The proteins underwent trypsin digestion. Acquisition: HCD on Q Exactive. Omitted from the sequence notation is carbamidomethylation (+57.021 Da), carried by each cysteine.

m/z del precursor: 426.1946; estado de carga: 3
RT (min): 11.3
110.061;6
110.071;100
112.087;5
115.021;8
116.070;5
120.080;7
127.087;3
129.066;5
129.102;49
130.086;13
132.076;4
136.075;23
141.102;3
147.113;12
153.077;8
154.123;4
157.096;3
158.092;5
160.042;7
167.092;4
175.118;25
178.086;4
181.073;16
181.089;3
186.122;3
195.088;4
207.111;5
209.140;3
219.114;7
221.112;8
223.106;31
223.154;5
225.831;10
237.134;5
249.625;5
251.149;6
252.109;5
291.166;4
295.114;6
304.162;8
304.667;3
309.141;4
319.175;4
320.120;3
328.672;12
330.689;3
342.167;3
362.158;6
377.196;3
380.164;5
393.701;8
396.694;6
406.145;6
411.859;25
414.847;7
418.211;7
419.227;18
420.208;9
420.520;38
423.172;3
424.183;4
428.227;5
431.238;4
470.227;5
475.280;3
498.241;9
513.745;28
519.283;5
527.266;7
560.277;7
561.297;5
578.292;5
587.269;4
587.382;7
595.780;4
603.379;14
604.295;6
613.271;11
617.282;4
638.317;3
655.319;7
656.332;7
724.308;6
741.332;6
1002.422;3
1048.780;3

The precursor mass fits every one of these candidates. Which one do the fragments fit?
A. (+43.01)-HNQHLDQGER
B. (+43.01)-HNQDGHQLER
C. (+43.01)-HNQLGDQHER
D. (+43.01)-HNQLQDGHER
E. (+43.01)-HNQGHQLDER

(D)

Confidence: fairly confident
Fragment annotation:
ion	m/z
y1	175.118
y2	304.162
y3^2	221.112
y4	498.241
y4^2	249.625
y5	613.271
y6	741.332
b1	181.073
b2	295.114
b3	423.172
y1-17	158.092
y6-17	724.308
y6-18^2	362.158
b3-17	406.145
a1	153.077
parent-17^3	420.520
imm(H)	110.071
imm(R-17)	112.087